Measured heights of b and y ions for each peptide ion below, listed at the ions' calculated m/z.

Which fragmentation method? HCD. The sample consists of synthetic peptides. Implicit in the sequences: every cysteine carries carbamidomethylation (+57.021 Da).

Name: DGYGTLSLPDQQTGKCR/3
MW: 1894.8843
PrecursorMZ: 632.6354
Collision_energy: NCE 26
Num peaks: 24
173.056 3 b2+
175.119 2 y1+
335.150 2 y2+
336.119 11 b3+
393.140 6 b4+
439.219 7 y7++
494.188 5 b5+
496.733 2 y8++
520.266 5 y4+
545.259 99 y9++
601.801 34 y10++
607.272 3 b6+
621.314 6 y5+
645.317 84 y11++
701.859 53 y12++
749.372 4 y6+
752.383 33 y13++
780.894 100 y14++
862.425 5 y15++
877.431 6 y7+
992.458 2 y8+
1089.511 34 y9+
1202.595 2 y10+
1289.627 3 y11+

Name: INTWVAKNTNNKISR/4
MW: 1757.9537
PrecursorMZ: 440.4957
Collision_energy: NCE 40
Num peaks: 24
175.119 69 y1+
228.134 16 b2+
252.169 5 y4++
262.151 79 y2+
309.190 7 y5++
329.182 5 b3+
366.212 5 y6++
375.235 100 y3+
415.574 2 y11+++
416.735 12 y7++
473.757 26 y8++
503.330 34 y4+
537.804 41 y9++
573.323 45 y10++
617.373 29 y5+
622.857 21 y11++
685.367 3 b6+
715.897 3 y12++
731.416 31 y6+
832.464 41 y7+
946.506 76 y8+
1074.601 14 y9+
1145.639 17 y10+
1244.707 3 y11+

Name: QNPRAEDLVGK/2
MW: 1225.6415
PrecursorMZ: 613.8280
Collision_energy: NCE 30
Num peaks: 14
147.113 11 y1+
204.134 100 y2+
243.109 6 b2+
303.203 17 y3+
406.188 17 b7++
416.287 28 y4+
462.730 11 b8++
512.265 6 b9++
549.799 6 y10++
811.369 44 b7+
924.453 33 b8+
984.547 11 y9+
1023.522 67 b9+
1080.543 22 b10+

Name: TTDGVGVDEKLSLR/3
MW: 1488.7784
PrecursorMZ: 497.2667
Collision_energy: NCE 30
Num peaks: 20
203.103 29 b2+
288.203 4 y2+
308.711 3 y5++
318.130 1 b3+
373.232 8 y6++
375.151 2 b4+
375.235 17 y3+
430.745 8 y7++
480.280 6 y8++
488.319 24 y4+
508.790 68 y9++
558.325 18 y10++
586.835 57 y11++
616.414 12 y5+
644.349 100 y12++
694.873 21 y13++
745.457 13 y6+
860.484 36 y7+
959.552 7 y8+
1016.573 31 y9+

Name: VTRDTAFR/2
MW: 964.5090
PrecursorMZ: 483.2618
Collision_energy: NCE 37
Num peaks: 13
175.119 100 y1+
201.123 18 b2+
322.187 4 y2+
357.224 5 b3+
383.204 7 y6++
393.224 22 y3+
433.728 7 y7++
472.251 21 b4+
494.272 51 y4+
573.299 12 b5+
609.299 48 y5+
644.336 42 b6+
791.405 19 b7+

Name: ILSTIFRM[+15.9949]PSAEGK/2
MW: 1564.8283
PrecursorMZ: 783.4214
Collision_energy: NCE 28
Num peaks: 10
204.134 100 y2+
227.175 75 b2+
333.177 25 y3+
588.299 50 y6+
670.337 75 y12++
726.879 50 y13++
978.544 25 b8+
1038.504 50 y9+
1339.667 50 y12+
1362.709 50 b12+

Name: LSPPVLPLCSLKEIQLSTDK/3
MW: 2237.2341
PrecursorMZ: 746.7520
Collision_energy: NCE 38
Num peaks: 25
147.113 36 y1+
201.123 19 b2+
262.140 35 y2+
363.187 28 y3+
450.219 51 y4+
494.297 1 b5+
531.295 5 y9++
563.304 34 y5+
691.362 26 y6+
711.369 23 y12++
767.911 11 y13++
804.446 30 y7+
816.437 100 y14++
872.979 42 y15++
922.514 7 y16++
933.489 50 y8+
971.040 16 y17++
977.549 18 b9+
1019.566 5 y18++
1061.584 32 y9+
1174.668 8 y10+
1261.700 15 y11+
1421.730 12 y12+
1534.815 3 y13+
1631.867 16 y14+

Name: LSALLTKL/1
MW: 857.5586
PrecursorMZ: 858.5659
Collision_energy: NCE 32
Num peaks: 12
201.123 4 b2+
260.197 39 y2+
272.160 81 b3+
361.245 59 y3+
385.245 100 b4+
474.329 28 y4+
498.329 21 b5+
587.413 12 y5+
599.376 13 b6+
658.450 7 y6+
727.471 10 b7+
745.482 13 y7+

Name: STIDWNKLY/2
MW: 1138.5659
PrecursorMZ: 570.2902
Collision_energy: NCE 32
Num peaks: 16
182.081 100 y1+
189.087 78 b2+
295.165 17 y2+
302.171 3 b3+
417.198 26 b4+
423.211 2 b7++
423.260 35 y3+
476.250 3 y7++
537.303 24 y4+
603.277 14 b5+
717.320 10 b6+
723.382 36 y5+
838.409 66 y6+
845.415 11 b7+
951.493 26 y7+
958.499 34 b8+

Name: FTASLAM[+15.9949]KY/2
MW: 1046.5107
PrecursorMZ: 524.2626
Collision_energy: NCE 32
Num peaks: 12
182.081 27 y1+
249.123 58 b2+
310.176 32 y2+
320.160 3 b3+
321.170 3 y5++
407.193 4 b4+
457.212 32 y3+
528.249 41 y4+
641.333 25 y5+
728.365 58 y6+
799.402 100 y7+
900.450 40 y8+

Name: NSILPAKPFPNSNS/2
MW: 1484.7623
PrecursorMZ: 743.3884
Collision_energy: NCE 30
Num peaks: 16
202.082 32 b2+
220.093 3 y2+
307.125 2 y3+
315.166 100 b3+
428.250 12 b4+
518.221 25 y5+
529.767 8 y10++
586.309 2 y11++
665.289 2 y6+
762.342 26 y7+
890.437 7 y8+
961.474 3 y9+
968.556 4 b9+
1058.526 79 y10+
1171.611 21 y11+
1284.695 2 y12+